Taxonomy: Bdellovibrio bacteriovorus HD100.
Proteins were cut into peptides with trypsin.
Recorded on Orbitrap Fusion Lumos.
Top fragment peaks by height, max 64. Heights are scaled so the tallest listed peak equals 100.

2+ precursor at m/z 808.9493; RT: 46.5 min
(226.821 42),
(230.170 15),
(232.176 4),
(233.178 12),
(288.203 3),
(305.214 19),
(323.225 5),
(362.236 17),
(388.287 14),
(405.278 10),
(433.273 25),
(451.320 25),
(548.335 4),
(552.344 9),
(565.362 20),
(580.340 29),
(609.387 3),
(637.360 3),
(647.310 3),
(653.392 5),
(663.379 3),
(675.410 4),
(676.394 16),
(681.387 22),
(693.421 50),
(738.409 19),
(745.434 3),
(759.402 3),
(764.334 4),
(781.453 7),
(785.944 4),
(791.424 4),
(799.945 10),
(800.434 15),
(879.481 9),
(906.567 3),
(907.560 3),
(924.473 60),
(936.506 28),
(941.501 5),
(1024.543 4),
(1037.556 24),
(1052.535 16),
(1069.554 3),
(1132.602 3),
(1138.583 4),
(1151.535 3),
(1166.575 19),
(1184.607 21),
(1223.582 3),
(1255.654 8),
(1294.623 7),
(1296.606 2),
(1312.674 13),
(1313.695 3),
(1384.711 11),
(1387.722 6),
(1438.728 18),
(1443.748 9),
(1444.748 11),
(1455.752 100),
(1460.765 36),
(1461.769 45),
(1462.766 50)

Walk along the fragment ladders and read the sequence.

The precursor, m/z 808.9493 with charge state 2+, has neutral mass 1615.884 Da.

y series | from C-terminus | start H2O + H+ (19.018):
y1 451.320: +432.302 = K(+304.21)
y2 565.362: +114.042 = N
y3 693.421: +128.059 = Q
y 879.481: +186.060 = a gap that fits W, or A + D, or E + G (order open)
y 936.506: +57.025 = G
y 1037.556: +101.050 = T
y 1255.654: +218.098 = a gap that fits A + F (order open)
Whole peptide (MH+) minus the last y ion: 361.24 = G with the terminal +304.21

Reading the b ions from the N-terminus, with a proton (1.007) as the start:
b1 362.236: +361.229 = G with the terminal +304.21
b2 433.273: +71.037 = A
b3 580.340: +147.067 = F
b4 681.387: +101.047 = T
b5 738.409: +57.022 = G
b 924.473: +186.064 = a gap that fits W, or A + D, or E + G (order open)
b 1052.535: +128.062 = Q
b 1166.575: +114.040 = N
Whole peptide (MH+, less water) minus the last b ion: 432.31 = K(+304.21)

What the steps support is [+304.2071]-GAFTG{186.064}QNK[+304.2071]; they leave the rest open.

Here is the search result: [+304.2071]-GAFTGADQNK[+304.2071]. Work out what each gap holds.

186.064 = AD (calculated 186.064)
The whole peptide comes to 1615.882 Da, against 1615.884 measured.

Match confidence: 99%
Peak labels: 451.320 -> y1 | 565.362 -> y2 | 693.421 -> y3 | 879.481 -> y5 | 936.506 -> y6 | 1037.556 -> y7 | 1255.654 -> y9 | 362.236 -> b1 | 433.273 -> b2 | 580.340 -> b3 | 681.387 -> b4 | 738.409 -> b5 | 924.473 -> b7 | 1052.535 -> b8 | 1166.575 -> b9 | 548.335 -> y2-NH3 | 675.410 -> y3-H2O | 676.394 -> y3-NH3 | 663.379 -> b4-H2O | 405.278 -> a2 | 552.344 -> a3 | 653.392 -> a4 | 1024.543 -> a8 | 1138.583 -> a9 | 799.945 -> precursor-H2O++ | 800.434 -> precursor-NH3++ | 305.214 -> tag ion